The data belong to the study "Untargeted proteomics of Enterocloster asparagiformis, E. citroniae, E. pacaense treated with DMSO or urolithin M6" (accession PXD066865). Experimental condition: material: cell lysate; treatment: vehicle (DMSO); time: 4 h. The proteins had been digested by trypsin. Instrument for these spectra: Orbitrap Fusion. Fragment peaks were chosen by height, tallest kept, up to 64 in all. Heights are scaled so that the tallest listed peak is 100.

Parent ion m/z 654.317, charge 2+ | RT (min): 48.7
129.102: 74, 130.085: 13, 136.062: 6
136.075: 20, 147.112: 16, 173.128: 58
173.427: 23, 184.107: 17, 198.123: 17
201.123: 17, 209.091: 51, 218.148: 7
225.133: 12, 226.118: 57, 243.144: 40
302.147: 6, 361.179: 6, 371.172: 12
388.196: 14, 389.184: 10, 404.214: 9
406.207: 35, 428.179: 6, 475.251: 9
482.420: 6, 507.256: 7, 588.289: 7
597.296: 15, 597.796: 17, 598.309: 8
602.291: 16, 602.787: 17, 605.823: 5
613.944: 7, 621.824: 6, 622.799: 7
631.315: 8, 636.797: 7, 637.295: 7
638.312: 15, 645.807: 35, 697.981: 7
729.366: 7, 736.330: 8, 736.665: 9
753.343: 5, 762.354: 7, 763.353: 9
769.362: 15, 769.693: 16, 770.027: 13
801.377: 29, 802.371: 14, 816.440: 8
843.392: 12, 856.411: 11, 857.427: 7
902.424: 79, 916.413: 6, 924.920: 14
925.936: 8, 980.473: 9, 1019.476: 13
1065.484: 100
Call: NKYTYYAS[Formyl]AAK (0.90)
Modified residues: formylation on S8; Formula: C60H86N14O19; Calculated monoisotopic mass: 1306.6194 Da; Bond coverage: 9 of 10; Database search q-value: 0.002
Fragment ions: 1065.484 y9; 902.424 y8; 129.102 y1-H2O; 226.118 b2-NH3; 243.144 b2; 645.807 p-NH3 2+; 406.207 b3; 801.377 y7; 136.075 immonium Y; 201.123 y2-NH3; 597.796 y10 2+ isotope; 147.112 y1; 638.312 y6; 597.296 y10 2+; 388.196 b3-H2O; 130.085 y1-NH3; 225.133 b2-H2O; 389.184 b3-NH3; 404.214 y4; 475.251 y5; 507.256 b4; 218.148 y2; 588.289 y10-H2O 2+; 428.179 internal YTY